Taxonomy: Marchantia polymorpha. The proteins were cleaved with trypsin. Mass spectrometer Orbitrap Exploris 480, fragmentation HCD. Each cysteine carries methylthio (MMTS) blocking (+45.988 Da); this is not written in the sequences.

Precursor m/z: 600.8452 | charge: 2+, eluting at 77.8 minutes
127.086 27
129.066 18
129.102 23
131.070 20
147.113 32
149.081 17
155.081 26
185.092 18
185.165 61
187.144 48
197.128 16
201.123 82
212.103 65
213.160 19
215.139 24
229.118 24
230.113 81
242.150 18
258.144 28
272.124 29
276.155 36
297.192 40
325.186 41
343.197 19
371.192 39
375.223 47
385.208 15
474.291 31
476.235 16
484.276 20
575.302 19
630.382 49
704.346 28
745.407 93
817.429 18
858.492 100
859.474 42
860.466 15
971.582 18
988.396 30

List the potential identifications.
GATLLDGVVVEK (confidence 99%)

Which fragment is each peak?
858.492 y8, 745.407 y7, 201.123 internal-LD-CO, 230.113 b3, 212.103 b3-H2O, 630.382 y6, 187.144 internal-TL-CO, 375.223 y3, 325.186 b4-H2O, 371.192 internal-DGVV, 276.155 y2, 147.113 y1, 474.291 y4, 272.124 internal-DGV, 258.144 y2-H2O, 229.118 internal-LD, 215.139 internal-TL, 129.102 y1-H2O, 343.197 b4, 129.066 b2, 971.582 y9, 197.128 internal-TL-H2O, 385.208 internal-LDGV

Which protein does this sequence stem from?
Uncharacterized protein (AXG93_1052s1320, A0A176VU33), residues 148 to 159.